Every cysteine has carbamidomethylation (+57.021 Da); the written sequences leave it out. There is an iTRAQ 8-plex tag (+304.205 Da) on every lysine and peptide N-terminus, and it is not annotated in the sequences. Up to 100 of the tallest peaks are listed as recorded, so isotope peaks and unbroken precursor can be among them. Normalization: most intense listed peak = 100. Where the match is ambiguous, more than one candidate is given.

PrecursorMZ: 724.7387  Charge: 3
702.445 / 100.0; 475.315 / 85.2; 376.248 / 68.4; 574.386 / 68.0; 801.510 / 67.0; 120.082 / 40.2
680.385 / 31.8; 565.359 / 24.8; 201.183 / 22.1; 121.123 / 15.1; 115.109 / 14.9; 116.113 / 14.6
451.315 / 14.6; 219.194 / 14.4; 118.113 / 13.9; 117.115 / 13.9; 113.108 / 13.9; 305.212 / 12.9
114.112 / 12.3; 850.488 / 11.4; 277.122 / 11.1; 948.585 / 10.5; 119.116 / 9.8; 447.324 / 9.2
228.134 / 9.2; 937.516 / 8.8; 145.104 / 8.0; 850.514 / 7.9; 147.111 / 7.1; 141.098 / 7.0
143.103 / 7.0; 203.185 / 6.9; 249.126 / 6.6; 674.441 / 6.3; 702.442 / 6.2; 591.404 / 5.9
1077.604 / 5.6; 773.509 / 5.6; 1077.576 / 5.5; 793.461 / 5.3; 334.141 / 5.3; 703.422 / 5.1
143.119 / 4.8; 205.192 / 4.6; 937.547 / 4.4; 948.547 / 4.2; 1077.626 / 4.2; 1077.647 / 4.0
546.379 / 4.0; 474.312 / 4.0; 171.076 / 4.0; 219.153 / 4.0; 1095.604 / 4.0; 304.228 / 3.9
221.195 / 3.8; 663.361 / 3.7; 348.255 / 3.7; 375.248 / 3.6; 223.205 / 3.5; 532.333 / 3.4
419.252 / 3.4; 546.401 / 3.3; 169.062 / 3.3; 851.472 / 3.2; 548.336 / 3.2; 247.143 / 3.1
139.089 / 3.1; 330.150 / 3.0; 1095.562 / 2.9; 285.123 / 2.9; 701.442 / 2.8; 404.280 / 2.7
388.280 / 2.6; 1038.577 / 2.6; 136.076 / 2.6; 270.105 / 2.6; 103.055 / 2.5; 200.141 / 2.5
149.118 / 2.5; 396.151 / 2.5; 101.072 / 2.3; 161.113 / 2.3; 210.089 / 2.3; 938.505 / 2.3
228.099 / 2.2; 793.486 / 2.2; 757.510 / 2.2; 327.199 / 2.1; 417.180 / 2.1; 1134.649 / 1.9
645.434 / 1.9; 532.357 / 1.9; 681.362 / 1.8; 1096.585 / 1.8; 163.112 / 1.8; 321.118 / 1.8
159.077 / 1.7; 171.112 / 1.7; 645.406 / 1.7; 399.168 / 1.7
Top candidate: AVVQVFEGTSGIDNK
Estimated probability: 0.99
Molecular formula: C82[13C]14H158N24[15N]2O30
Share of listed intensity explained: 69%
Bonds covered: 14 of 14
Fragment ions: y1 at 451.315; y2 at 565.359; y3 at 680.385; y4 at 793.461; y5 at 850.488; y6 at 937.516; y7 at 1038.577; y8 at 1095.604; b1 at 376.248; b2 at 475.315; b3 at 574.386; b4 at 702.445; b5 at 801.510; b6 at 948.585; b7 at 1077.626; b8 at 1134.649; y2-17 at 548.336; y3-17 at 663.361; y8-18 at 1077.576; a1 at 348.255; a2 at 447.324; a3 at 546.401; internal GI-28 at 143.119; internal GT at 159.077; internal GI at 171.112; internal VQ at 228.134; internal VF at 247.143; internal VVQ at 327.199; internal FEG at 334.141; tag ion at 305.212; reporter ion at 113.108; reporter ion at 114.112; reporter ion at 115.109; reporter ion at 116.113; reporter ion at 117.115; reporter ion at 118.113; reporter ion at 119.116; reporter ion at 121.123

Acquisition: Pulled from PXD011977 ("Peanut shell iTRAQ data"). Sample source (organism): Arachis hypogaea. Sample conditions: run type: fraction series; material: shell; extract: high-pH reversed-phase peptide fraction; itraq channels: mixed treatment conditions. Proteins were proteolysed with trypsin. The experiment used TripleTOF 5600 as its mass spectrometer.